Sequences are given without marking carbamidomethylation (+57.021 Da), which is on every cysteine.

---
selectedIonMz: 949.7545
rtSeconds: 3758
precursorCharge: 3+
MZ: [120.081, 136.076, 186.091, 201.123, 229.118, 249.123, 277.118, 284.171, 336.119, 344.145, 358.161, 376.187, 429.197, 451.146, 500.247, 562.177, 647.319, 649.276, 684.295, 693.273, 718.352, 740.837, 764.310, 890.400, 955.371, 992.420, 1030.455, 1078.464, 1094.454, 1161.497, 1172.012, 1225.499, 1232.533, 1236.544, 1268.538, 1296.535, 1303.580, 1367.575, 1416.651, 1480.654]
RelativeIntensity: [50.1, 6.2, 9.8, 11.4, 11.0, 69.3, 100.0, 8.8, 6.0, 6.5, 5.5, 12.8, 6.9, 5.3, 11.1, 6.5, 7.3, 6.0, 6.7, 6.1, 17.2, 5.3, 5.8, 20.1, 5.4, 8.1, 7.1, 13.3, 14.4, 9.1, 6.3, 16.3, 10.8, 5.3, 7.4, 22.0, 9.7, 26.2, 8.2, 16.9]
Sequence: FEVEDGYDLEAVLAAMGM[+15.9949]GDAFSEHK
Chance of being right: 0.55
Other contenders: FEVEDGYDLEAVLAAM[+15.9949]GMGDAFSEHK (prob. 0.40)
Protein: Serpin B13 (SERPINB13, Q9UIV8)
Taxon: Homo sapiens
Neutral mass: 2846.242 Da
Ion assignments (best match):
- 277.12: b2
- 249.12: a2
- 120.08: imm. F
- 1296.54: y12
- 890.40: y8
- 718.35: y6
- 1480.65: y14
- 1225.50: y11
- 1094.45: y10
- 376.19: b3
- 201.12: internal EV-CO
- 500.25: y4
- 229.12: internal EV
- 1232.53: y12-CH4SO
- 1303.58: y13-CH4SO
- 1161.50: y11-CH4SO
- 284.17: y2
- 1416.65: y14-CH4SO
- 1268.54: b11
- 647.32: y5
- 1030.46: y10-CH4SO
- 429.20: internal DLEA
- 684.30: y13^2
- 344.15: internal VED
- 1172.01: y22^2
- 136.08: imm. Y
- 336.12: internal DGY
- 358.16: internal EVE
- 955.37: b8
- 740.84: y14^2
- 1236.54: y23^2
- 451.15: internal DGYD

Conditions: The sample was obtained from Homo sapiens. The digesting enzyme was trypsin. Which fragmentation method? HCD.